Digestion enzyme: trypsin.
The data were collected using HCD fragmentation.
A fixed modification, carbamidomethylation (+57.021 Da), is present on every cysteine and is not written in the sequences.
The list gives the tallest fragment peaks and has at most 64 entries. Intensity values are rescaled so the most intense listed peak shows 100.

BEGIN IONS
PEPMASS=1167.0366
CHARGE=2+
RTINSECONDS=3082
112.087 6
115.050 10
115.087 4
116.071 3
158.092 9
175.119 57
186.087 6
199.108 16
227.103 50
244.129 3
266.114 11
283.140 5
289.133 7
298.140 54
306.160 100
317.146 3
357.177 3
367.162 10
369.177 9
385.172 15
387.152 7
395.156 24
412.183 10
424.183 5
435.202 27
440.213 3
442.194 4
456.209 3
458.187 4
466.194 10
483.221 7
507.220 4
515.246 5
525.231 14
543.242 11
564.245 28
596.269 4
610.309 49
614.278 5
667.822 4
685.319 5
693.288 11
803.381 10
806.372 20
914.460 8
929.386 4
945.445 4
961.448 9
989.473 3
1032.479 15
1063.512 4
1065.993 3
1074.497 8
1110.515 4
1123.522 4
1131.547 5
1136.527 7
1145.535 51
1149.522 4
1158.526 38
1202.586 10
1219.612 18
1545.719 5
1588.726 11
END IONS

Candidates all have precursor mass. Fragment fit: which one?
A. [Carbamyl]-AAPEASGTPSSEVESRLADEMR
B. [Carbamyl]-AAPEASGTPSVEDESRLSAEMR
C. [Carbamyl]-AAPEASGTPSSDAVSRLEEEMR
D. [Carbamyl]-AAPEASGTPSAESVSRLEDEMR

C
Tally of matched b and y ions: 12 for A, 11 for B, 16 for C and 11 for D.

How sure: 0.99
Assignments: 112.087 is R-NH3 immonium | 115.050 is b1 | 158.092 is a2 | 175.119 is y1 | 186.087 is b2 | 199.108 is internal TP | 227.103 is internal PE | 283.140 is b3 | 289.133 is y2-NH3 | 298.140 is internal APE | 306.160 is y2 | 317.146 is internal ASGT | 369.177 is internal APEA | 385.172 is internal PEAS | 387.152 is internal PSSD | 412.183 is b4 | 435.202 is y3 | 442.194 is internal PEASG | 458.187 is internal PSSDA | 483.221 is b5 | 543.242 is internal PEASGT | 564.245 is y4 | 667.822 is y11++ | 693.288 is y5 | 803.381 is y14++ | 806.372 is y6 | 945.445 is y7-NH3 | 961.448 is y18++ | 1032.479 is y8-NH3 | 1065.993 is y20-NH3++ | 1074.497 is y20++ | 1131.547 is y9-NH3 | 1158.526 is precursor-NH3++ | 1202.586 is y10-NH3 | 1219.612 is y10 | 1588.726 is y14-NH3